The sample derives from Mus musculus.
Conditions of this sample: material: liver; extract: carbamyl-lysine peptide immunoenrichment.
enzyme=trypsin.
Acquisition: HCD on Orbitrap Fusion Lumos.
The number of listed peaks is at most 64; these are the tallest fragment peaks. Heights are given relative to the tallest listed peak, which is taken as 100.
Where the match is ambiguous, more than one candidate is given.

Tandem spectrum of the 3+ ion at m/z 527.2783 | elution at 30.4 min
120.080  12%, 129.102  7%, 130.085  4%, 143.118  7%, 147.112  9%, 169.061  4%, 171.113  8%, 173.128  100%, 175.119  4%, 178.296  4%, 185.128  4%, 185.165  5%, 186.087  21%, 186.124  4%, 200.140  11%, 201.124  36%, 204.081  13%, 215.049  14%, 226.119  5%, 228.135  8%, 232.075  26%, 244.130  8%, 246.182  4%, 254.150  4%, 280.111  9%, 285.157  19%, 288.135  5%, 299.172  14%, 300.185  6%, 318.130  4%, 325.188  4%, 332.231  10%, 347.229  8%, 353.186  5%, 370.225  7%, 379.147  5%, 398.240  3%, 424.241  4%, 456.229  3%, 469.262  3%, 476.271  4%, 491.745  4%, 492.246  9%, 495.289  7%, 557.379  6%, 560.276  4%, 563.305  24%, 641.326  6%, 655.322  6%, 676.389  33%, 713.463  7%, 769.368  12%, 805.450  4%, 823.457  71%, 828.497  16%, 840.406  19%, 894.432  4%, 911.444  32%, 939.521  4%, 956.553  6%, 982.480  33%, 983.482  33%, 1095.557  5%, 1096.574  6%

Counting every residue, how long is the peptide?
It has 14 residues.

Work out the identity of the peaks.
147.11: y1, 332.23: y2, 495.29: y3, 655.32: y4, 769.37: y5, 840.41: y6, 911.44: y7, 456.23: y7(2+), 982.48: y8, 491.75: y8(2+), 1095.56: y9, 201.12: b2, 129.10: y1-18, 130.09: y1-17, 173.13: a2, 285.16: int(VAN), 299.17: int(ANL), 398.24: int(LVAN), 983.48: y8 M+1

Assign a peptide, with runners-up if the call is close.
SLVANLAAANC[+57.0215]YK[+57.0215]K 90%

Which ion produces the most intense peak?
m/z: 173.128 | Ion: a2 | Description: the first 2 residues (SL), charge 1+, minus CO

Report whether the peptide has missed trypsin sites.
No missed sites.

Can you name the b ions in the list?
b2.

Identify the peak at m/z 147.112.
You are looking at y1 at m/z 147.112, which corresponds to the last residue (K), charge 1+.